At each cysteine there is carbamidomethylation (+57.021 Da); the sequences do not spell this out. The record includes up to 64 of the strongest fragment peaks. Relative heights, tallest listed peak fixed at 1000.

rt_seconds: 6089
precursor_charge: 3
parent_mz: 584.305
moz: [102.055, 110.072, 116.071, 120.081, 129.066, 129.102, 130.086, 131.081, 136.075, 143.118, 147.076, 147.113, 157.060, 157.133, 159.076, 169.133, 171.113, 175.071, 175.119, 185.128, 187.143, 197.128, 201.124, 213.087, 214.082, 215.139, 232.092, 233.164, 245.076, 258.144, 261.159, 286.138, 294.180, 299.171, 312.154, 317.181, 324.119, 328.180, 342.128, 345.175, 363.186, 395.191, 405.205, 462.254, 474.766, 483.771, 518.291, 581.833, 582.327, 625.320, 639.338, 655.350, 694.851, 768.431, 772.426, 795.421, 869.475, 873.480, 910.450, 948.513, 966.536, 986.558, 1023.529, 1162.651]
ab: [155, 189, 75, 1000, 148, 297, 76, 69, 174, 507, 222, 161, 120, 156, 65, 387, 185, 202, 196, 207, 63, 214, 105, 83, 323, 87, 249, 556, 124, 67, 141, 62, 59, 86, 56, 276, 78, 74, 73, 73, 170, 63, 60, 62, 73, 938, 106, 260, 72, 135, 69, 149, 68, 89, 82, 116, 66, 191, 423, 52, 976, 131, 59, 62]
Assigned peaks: 102.055 imm(E) | 110.072 imm(H) | 147.076 a2 | 157.060 b2-18 | 175.071 b2 | 175.119 y1 | 214.082 b3-18 | 232.092 b3 | 258.144 internal SGI | 294.180 internal PVP | 312.154 internal DPV | 317.181 a4 | 324.119 internal EDP-18 | 328.180 y5^2 | 342.128 internal EDP | 345.175 b4 | 405.205 y3 | 474.766 y8-18^2 | 483.771 y8^2 | 518.291 y4 | 581.833 y10^2 | 639.338 y11^2 | 655.350 y5 | 694.851 y12-18^2 | 768.431 y6 | 869.475 y7 | 948.513 y8-18 | 966.536 y8 | 1162.651 y10
Proposed peptides:
#1 SSGIEDPVPTLHLTER, 0.99
Molecular formula: C75H123N21O27
Monoisotopic mass: 1749.8897 Da
Intensity explained: 45%
Protein: CCR4-NOT transcription complex subunit 3 (CNOT3, O75175)
Location: 553-568
Stretches of unproven order: P7-V8, T14-E15

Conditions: Source organism: Homo sapiens. MS/MS fragmentation: HCD.